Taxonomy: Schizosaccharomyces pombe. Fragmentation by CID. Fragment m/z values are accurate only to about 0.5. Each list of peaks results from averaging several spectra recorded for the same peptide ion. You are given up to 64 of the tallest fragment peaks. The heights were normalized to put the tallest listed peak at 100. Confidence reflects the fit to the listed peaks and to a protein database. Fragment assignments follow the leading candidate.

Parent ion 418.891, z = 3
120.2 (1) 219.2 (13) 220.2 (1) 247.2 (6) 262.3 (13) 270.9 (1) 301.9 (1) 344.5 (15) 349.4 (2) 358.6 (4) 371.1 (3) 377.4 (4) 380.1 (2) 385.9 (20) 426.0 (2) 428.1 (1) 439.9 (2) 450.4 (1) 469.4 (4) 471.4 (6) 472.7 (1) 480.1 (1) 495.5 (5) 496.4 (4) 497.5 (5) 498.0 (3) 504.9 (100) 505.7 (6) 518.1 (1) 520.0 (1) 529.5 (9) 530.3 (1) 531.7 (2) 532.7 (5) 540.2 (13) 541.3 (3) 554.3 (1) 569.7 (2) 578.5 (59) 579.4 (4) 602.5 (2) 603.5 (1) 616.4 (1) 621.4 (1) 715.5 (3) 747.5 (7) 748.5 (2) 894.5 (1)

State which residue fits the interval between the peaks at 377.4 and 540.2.
The separation is 162.8, consistent with tyrosine (Y) at residue mass 163.1.

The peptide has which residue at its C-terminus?
Arginine (R).

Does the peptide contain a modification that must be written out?
No reportable modification.

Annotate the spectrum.
y2 +SR 262.3
y3 +D 377.4
y4 +Y 540.2
y7++ +RQI 469.4
y8++ +A 504.9
y9++ +F 578.5
y9+++ 385.9
b2 +VF 247.2
b6 715.5
b6++ 358.6
b7++ +Y 439.9
b8++ +D 497.5
a2 219.2
y4 M+1 541.3

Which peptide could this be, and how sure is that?
1) VFARQIYDSR, probability 0.99

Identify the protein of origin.
Enolase 1-1 (eno101, P40370), residues 6 to 15.

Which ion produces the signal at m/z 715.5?
It is b6 at m/z 715.5: the first 6 residues (VFARQI), charge 1+.

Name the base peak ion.
At m/z 504.9 the ion is y8++, which denotes the last 8 residues (ARQIYDSR), charge 2+.